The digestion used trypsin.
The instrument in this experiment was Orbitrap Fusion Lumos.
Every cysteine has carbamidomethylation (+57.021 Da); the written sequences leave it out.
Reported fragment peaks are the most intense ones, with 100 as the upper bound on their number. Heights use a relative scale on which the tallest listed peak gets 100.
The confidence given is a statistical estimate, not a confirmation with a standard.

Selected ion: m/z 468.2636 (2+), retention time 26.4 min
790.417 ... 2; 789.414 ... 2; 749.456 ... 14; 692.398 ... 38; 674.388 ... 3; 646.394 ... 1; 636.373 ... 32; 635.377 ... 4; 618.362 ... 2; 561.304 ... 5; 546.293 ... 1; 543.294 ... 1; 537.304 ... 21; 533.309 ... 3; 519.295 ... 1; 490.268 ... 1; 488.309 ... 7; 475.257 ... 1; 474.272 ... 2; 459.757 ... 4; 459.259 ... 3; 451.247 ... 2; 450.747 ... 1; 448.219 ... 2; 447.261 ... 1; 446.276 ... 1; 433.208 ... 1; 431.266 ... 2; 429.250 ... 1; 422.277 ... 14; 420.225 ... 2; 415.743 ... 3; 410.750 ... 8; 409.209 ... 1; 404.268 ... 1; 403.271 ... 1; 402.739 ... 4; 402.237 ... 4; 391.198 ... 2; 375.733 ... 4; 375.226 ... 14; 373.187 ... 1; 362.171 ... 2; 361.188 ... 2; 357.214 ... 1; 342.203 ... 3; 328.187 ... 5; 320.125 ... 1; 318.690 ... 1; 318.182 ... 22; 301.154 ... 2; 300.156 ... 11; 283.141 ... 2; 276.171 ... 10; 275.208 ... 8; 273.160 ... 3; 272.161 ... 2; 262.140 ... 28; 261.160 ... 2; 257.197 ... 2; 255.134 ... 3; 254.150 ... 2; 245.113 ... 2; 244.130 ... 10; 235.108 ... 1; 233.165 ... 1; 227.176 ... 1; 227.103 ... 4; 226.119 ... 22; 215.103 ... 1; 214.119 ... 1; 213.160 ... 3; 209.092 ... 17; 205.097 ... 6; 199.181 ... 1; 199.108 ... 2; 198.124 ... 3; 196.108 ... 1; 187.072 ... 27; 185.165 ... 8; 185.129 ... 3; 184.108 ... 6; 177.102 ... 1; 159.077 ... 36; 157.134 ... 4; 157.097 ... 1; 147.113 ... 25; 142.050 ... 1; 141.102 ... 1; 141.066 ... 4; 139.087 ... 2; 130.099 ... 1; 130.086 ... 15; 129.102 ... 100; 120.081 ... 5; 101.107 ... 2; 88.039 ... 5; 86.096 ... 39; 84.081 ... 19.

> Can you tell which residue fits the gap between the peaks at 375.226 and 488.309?
A residue mass of 113.084, that of leucine or isoleucine (L/I), matches the observed gap of 113.083.

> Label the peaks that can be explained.
m/z 84.081: immonium K-NH3
m/z 86.096: immonium L/I
m/z 88.039: a1
m/z 101.107: immonium K
m/z 120.081: immonium F
m/z 129.102: y1-H2O
m/z 130.086: y1-NH3
m/z 147.113: y1
m/z 226.119: b2-H2O
m/z 227.103: b2-NH3
m/z 244.130: b2
m/z 245.113: y2-NH3
m/z 262.140: y2
m/z 283.141: b3-H2O
m/z 301.154: b3
m/z 318.182: int(GFL)
m/z 342.203: int(LID)
m/z 357.214: y3-H2O
m/z 375.226: y3
m/z 402.237: y7-NH3^2
m/z 402.739: y7-NH3^2+i
m/z 410.750: y7^2
m/z 420.225: a4
m/z 431.266: int(GFLI)
m/z 446.276: int(KGFL)
m/z 448.219: b4
m/z 459.259: p-H2O^2
m/z 488.309: y4
m/z 533.309: a5
m/z 543.294: b5-H2O
m/z 561.304: b5
m/z 635.377: y5
m/z 646.394: a6
m/z 674.388: b6
m/z 692.398: y6
m/z 789.414: b7

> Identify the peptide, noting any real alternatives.
DKGFLIDK (confidence 99%)
Probable second peptide in the scan: DALVDFKK, charge 2, m/z 468.26; its peaks: b2 187.072, y2 275.208, b3 300.156, y3 422.277, y4 537.304, y5 636.373, y6 749.456